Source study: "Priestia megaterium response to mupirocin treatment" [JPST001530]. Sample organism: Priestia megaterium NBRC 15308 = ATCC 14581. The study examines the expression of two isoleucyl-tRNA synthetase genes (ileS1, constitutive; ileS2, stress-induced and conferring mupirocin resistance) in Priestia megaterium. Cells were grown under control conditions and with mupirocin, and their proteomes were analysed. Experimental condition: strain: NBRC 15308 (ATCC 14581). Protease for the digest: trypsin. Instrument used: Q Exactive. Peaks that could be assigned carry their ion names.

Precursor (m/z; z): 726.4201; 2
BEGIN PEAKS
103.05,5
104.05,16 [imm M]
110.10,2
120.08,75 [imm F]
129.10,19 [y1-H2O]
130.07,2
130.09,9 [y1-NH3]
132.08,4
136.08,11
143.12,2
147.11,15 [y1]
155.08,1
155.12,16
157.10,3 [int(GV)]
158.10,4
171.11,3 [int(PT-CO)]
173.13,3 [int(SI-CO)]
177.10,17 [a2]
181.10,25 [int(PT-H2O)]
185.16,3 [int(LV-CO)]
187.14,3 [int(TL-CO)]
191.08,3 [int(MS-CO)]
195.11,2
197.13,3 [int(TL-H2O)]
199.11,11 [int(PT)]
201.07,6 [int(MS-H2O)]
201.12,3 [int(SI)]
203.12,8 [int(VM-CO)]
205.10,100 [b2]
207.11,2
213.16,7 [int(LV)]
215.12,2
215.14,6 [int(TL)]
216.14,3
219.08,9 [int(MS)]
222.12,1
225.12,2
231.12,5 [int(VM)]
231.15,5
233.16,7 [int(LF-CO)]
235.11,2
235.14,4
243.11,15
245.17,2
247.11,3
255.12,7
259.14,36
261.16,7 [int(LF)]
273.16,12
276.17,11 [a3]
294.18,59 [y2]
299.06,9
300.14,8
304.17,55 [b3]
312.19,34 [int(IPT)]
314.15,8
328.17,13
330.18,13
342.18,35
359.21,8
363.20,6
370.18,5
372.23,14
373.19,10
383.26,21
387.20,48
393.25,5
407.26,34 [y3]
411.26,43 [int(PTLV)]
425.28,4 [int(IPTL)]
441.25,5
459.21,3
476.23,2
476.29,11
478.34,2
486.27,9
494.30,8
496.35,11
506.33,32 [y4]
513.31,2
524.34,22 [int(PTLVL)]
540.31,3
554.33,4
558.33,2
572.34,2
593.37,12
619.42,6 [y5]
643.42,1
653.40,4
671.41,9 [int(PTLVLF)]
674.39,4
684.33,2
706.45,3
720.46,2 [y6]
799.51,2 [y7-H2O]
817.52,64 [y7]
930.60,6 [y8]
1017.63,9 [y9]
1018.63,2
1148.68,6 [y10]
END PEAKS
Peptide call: FGVMSIPTLVLFK, 99%
Formula: C71H114N14O16S; Share of listed intensity explained: 63%; Bond coverage: 11 of 12; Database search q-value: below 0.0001; From protein: Thioredoxin (trxA, A0A0B6AGM2); Protein positions: 67-79; Precursor neutral mass: 1450.826 Da; Order not fixed by the main ion series: F1-G2